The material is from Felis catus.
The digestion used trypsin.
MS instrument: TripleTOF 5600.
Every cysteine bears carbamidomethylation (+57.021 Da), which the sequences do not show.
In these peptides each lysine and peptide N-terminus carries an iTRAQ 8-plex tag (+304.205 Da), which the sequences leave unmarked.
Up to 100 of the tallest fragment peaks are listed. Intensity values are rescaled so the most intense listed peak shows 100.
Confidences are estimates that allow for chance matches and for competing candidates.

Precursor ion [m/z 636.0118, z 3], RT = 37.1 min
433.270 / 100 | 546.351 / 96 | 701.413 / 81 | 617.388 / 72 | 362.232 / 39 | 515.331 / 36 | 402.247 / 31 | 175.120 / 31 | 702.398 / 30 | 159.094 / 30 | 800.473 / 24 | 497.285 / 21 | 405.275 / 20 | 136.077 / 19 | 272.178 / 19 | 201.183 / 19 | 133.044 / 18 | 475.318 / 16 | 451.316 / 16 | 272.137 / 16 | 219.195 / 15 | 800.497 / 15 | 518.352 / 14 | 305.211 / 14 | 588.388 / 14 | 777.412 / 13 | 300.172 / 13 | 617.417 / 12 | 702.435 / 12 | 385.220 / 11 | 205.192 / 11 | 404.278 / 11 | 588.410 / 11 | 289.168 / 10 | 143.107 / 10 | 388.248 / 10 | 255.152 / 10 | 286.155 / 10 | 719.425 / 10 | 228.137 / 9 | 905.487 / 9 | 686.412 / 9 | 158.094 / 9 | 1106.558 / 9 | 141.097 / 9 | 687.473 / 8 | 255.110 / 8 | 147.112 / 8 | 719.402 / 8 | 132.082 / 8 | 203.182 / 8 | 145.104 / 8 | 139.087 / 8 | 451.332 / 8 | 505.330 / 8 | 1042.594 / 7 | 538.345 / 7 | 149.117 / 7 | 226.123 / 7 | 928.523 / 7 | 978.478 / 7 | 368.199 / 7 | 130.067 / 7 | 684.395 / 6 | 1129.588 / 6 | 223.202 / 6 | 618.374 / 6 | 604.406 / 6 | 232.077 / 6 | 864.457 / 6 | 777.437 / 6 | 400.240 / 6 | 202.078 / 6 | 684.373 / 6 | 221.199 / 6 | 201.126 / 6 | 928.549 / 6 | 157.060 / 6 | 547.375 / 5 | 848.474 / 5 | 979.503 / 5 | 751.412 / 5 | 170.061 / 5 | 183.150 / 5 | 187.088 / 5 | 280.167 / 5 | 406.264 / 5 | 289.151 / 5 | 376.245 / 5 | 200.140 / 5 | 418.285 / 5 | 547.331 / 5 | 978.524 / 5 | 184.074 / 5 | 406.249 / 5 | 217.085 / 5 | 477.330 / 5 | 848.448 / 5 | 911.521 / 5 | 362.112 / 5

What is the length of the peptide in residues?
Residue count: 14.

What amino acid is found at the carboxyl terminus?
R (arginine).

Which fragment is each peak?
133.044	immonium C(cam)
158.094	y1-NH3
159.094	immonium W
175.120	y1
200.140	internal-QV-CO
228.137	internal-QV
232.077	internal-AC
272.137	y2-NH3
272.178	internal-WI-CO
286.155	internal-VW
289.168	y2
300.172	internal-WI
305.211	tag ion
362.112	internal-CSN
362.232	b1
385.220	y3-NH3
402.247	y3
405.275	a2
433.270	b2
515.331	y4
518.352	a3
546.351	b3
617.388	b4
684.373	y5-NH3
701.413	y5
777.412	b5
800.473	y6
864.457	b6
911.521	y7-NH3
928.523	y7
1042.594	y8
1106.558	b8

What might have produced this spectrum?
GALACSNQVWILNR (99%)